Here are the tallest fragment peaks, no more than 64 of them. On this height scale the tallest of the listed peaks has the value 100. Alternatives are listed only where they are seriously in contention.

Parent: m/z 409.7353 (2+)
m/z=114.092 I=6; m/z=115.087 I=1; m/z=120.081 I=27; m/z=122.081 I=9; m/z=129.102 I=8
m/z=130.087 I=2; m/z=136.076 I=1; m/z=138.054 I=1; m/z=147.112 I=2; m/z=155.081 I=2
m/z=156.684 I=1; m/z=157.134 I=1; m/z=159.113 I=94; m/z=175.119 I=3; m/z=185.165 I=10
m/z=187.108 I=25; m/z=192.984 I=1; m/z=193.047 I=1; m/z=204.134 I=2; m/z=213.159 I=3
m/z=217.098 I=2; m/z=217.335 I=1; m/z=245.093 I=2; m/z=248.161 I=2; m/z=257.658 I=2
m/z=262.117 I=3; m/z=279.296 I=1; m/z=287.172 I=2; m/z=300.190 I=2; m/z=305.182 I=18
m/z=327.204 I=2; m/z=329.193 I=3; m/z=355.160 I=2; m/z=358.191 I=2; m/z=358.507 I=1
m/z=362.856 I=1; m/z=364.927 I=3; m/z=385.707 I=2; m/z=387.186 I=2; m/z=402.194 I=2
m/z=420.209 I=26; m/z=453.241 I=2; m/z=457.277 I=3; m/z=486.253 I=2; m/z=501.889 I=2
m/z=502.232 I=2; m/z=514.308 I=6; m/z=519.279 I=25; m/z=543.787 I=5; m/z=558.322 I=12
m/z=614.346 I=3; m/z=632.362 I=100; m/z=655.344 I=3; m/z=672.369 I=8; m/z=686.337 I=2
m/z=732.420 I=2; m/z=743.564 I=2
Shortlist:
#1 SVLVN[+0.9840]GTK | 0.99
PTMs: deamidation on N5 | Molecular formula: C35H63N9O13 | Monoisotopic mass: 817.4545 Da | Precursor error: +1.8 ppm | Species: Homo sapiens
Labelled peaks:
ion	m/z
y1 +K	147.112
y2 +T	248.161
y3 +G	305.182
y4 +N[+0.9840]	420.209
y5 +V	519.279
y6 +L	632.362
b2 +SV	187.108
b3 +L	300.190
y1-18	129.102
y1-17	130.087
y3-18	287.172
y4-18	402.194
y6-18	614.346
a2	159.113
int(VL-28)	185.165
int(VL)	213.159

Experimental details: Organism of origin: Homo sapiens. The protease here was trypsin. Ions fragmented via HCD.